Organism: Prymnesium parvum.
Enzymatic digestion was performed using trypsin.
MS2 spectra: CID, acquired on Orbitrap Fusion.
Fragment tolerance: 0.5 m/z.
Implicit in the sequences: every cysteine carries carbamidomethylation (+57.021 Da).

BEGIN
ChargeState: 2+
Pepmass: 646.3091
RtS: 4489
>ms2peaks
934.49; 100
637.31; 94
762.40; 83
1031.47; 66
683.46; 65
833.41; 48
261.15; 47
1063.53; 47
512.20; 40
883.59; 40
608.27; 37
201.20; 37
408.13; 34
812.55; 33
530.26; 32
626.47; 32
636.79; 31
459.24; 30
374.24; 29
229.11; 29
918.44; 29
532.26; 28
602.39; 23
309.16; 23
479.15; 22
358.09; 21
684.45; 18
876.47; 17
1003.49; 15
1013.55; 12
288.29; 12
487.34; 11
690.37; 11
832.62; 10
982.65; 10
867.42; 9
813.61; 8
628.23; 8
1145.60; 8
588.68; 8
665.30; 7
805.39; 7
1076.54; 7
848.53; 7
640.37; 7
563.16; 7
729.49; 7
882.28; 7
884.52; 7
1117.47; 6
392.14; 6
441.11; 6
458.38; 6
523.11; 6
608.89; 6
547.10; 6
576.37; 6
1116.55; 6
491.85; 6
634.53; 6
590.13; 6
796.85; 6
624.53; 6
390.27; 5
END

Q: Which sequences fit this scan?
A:
1. DLETACDLINK - 99%

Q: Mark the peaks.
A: a2+ = 201.20; b2+ = 229.11; y2+ = 261.15; b3+ = 358.09; y3+ = 374.24; b4-H2O+ = 441.11; b4+ = 459.24; y4+ = 487.34; b5-H2O+ = 512.20; b5+ = 530.26; y9++ = 532.26; y5+ = 602.39; precursor-H2O++ = 637.31; b6+ = 690.37; y6+ = 762.40; b7+ = 805.39; y7+ = 833.41; b8+ = 918.44; y8+ = 934.49; a9+ = 1003.49; b9-H2O+ = 1013.55; b9+ = 1031.47; y9+ = 1063.53; a10+ = 1117.47; b10+ = 1145.60